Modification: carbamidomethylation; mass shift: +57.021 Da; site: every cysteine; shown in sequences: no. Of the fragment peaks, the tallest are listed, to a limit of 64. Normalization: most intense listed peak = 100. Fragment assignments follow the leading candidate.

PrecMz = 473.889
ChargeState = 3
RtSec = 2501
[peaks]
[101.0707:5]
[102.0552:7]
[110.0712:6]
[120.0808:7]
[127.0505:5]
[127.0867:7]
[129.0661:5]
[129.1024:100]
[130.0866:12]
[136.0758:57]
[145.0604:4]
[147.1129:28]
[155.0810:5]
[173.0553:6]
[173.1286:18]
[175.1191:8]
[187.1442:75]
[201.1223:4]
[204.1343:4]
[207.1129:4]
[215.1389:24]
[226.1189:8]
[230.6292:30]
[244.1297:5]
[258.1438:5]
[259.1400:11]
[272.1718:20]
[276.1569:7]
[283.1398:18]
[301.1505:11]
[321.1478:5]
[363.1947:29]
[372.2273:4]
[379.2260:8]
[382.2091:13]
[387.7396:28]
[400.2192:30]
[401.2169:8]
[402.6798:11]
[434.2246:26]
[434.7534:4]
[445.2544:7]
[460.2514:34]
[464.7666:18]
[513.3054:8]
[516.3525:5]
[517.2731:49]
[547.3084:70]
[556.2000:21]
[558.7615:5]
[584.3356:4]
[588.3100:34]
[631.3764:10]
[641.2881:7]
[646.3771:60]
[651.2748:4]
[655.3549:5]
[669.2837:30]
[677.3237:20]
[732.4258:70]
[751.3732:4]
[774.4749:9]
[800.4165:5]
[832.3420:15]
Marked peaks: y1 (175.1191) | y3 (363.1947) | y4 (460.2514) | y4++ (230.6292) | y5 (517.2731) | y5++ (259.1400) | y6 (588.3100) | y7 (751.3732) | b5 (556.2000) | b6 (669.2837) | b7 (832.3420) | b6-H2O (651.2748) | a6 (641.2881) | internal-AGP (226.1189) | imm E (102.0552) | imm H (110.0712) | imm Y (136.0758)
Best candidate: SSEHDIYAGPSTR 0.99
Share of listed intensity explained: 30%
Cleavages seen: 7 of 12
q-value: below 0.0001

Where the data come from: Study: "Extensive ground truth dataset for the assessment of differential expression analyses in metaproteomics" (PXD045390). Proteins were subjected to digestion with trypsin. Fragmentation: HCD; instrument: Orbitrap Exploris 480.